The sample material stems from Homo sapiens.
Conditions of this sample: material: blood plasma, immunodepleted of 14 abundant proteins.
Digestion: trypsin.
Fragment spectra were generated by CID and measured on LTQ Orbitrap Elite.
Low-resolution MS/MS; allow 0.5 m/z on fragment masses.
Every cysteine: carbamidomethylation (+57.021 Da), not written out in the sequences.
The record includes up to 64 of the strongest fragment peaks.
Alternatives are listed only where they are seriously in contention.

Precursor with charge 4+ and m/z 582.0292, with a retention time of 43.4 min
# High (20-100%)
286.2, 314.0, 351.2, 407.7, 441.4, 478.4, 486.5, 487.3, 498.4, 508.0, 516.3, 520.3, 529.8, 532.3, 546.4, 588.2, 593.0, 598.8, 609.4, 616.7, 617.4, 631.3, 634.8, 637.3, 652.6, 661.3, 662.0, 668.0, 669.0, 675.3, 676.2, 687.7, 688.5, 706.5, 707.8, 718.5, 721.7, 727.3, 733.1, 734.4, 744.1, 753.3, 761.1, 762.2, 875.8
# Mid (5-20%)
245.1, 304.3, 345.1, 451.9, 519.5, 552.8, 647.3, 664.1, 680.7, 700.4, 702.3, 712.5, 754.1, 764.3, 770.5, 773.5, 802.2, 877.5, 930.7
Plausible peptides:
  (+27.99)-FKLDDDLEHQGGHVLDHGHK | moderate, 70%
  FK(+27.99)LDDDLEHQGGHVLDHGHK | very low, 10%
The doubt is over which residue is modified.
Measured neutral mass: 2324.088 Da
Labelled peaks for the first candidate:
y4	478.4
y6	706.5
y11^2+	593.0
y12^2+	661.3
y12^3+	441.4
y16^3+	598.8
b2	304.3
b4	532.3
b5	647.3
b11^2+	664.1
b13^2+	761.1
b19^3+	727.3
y6-H2O	688.5